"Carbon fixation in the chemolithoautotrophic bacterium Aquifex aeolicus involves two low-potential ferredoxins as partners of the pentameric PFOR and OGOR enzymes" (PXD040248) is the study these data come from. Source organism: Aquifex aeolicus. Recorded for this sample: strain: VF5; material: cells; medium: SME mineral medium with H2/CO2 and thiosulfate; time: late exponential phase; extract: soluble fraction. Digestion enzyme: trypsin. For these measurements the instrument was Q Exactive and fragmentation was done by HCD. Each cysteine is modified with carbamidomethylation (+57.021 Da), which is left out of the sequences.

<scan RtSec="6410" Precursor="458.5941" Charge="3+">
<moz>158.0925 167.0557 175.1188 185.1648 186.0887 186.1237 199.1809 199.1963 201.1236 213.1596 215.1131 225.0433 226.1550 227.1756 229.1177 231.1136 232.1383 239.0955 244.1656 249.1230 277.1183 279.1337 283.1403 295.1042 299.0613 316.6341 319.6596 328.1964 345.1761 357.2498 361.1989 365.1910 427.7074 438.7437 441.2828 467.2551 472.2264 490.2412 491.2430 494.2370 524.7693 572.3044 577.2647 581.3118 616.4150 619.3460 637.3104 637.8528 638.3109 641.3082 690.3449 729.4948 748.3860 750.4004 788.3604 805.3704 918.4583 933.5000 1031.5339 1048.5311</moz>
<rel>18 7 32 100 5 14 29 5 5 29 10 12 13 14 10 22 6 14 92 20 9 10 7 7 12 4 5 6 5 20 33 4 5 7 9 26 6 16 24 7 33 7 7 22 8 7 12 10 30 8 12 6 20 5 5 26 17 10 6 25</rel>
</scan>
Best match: VIIN(deam)GKEFDIPK
ID confidence: confident, 99%
Modifications: deamidation on N4
Molecular formula: C64H104N14O19
Calculated monoisotopic mass: 1372.7602 Da
Protein: Ferredoxin-1 (fdx1, O67065)
Location: 3-14
Order taken from the database: F8-D9, P11-K12
What each peak is:
185.1648 a(2)
186.1237 internal-GK
199.1809 internal-II-CO
201.1236 internal-IN(deam)-CO
213.1596 b(2)
226.1550 y(2)-H2O
227.1756 internal-II
229.1177 internal-IN(deam)
244.1656 y(2)
249.1230 internal-EF-CO
277.1183 internal-EF
357.2498 y(3)
438.7437 y(7)^2+
467.2551 y(8)^2+
524.7693 y(9)^2+
572.3044 y(10)-H2O^2+
581.3118 y(10)^2+
619.3460 y(5)
637.8528 y(11)^2+
748.3860 y(6)
933.5000 y(8)
1048.5311 y(9)